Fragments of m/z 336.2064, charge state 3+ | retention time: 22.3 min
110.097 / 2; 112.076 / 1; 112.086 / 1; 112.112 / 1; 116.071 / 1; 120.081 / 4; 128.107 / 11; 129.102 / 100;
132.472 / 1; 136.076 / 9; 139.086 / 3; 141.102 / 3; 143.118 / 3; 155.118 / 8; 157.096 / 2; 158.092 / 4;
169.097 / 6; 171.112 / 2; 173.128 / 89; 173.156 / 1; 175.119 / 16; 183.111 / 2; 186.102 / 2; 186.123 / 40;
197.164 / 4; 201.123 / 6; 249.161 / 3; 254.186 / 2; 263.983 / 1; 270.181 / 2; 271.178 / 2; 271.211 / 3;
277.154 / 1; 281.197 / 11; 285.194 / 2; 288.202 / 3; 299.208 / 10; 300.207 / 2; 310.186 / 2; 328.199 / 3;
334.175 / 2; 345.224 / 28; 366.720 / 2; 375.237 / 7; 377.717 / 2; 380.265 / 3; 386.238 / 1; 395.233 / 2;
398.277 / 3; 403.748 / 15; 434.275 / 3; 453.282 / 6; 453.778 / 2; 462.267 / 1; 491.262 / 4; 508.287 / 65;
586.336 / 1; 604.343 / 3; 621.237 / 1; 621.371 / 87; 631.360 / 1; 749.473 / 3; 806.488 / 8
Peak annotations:
imm. R-NH3	112.09
int(VG-CO)	129.10
imm. Y	136.08
int(GI-CO)	143.12
int(VG)	157.10
y1-NH3	158.09
int(GI)	171.11
a2	173.13
y1	175.12
b2-H2O	183.11
int(GK)	186.12
b2	201.12
int(LY-CO)	249.16
y2-NH3	271.18
int(LY)	277.15
int(VGK)	285.19
y2	288.20
int(GKL)	299.21
y3-NH3	328.20
int(LYG)	334.18
y3	345.22
y6-NH3²⁺	366.72
y6²⁺	375.24
b4	386.24
y7-NH3²⁺	395.23
int(VGKL)	398.28
y7²⁺	403.75
y8²⁺	453.28
y4-NH3	491.26
y4	508.29
y5-NH3	604.34
y5	621.37
y6	749.47
y7	806.49
Best hit: TVGKLYGIR
Match confidence: 99%
Modified residues: none; Mass error: +0.3 ppm; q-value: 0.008; Precursor neutral mass: 1005.597 Da; Cleavage: one end was not made by the enzyme; Residues the ladder does not order: none

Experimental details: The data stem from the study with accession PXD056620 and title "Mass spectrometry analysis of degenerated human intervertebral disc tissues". Sample source (organism): Homo sapiens. Experimental condition: material: intervertebral disc; clinical group: degenerative disc disease. The sample was digested using trypsin. Instrument used: Q Exactive HF. Fragmentation used: HCD.